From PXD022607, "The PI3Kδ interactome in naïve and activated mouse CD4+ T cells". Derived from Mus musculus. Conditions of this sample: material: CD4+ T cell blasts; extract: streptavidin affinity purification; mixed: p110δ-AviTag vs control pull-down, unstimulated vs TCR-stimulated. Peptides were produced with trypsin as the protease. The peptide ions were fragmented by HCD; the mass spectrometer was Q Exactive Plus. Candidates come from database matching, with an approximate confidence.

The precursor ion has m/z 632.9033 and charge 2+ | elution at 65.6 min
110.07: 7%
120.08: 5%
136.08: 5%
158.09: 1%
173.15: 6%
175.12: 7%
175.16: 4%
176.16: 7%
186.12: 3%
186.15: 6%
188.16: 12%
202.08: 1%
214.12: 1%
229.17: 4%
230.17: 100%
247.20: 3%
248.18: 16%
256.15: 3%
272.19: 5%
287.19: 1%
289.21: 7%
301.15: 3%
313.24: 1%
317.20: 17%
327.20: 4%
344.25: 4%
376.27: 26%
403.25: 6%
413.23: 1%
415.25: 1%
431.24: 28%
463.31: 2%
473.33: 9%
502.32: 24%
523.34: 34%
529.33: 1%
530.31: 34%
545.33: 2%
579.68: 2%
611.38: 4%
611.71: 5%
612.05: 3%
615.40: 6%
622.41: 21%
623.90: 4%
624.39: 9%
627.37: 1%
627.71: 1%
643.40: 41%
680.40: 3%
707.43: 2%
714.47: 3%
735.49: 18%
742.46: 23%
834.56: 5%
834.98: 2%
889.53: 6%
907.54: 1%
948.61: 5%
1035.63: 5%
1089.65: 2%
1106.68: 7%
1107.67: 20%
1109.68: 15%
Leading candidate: (+229.16)-SNVLVFK(+229.16)
Probability: 99%
Calculated mass: 1263.7957 Da | Error: -2.8 ppm | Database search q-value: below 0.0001 | Protein's organism: Mus musculus | Observed mass: 1263.792 Da
Matched peaks: 376.27 -> y1, 523.34 -> y2, 622.41 -> y3, 735.49 -> y4, 834.56 -> y5, 948.61 -> y6, 317.20 -> b1, 431.24 -> b2, 530.31 -> b3, 643.40 -> b4, 742.46 -> b5, 889.53 -> b6, 413.23 -> b2-H2O, 289.21 -> a1, 403.25 -> a2, 502.32 -> a3, 615.40 -> a4, 714.47 -> a5, 623.90 -> precursor-H2O++, 624.39 -> precursor-NH3++, 186.12 -> int. NV-CO, 214.12 -> int. NV, 327.20 -> int. NVL, 120.08 -> F immonium, 230.17 -> tag ion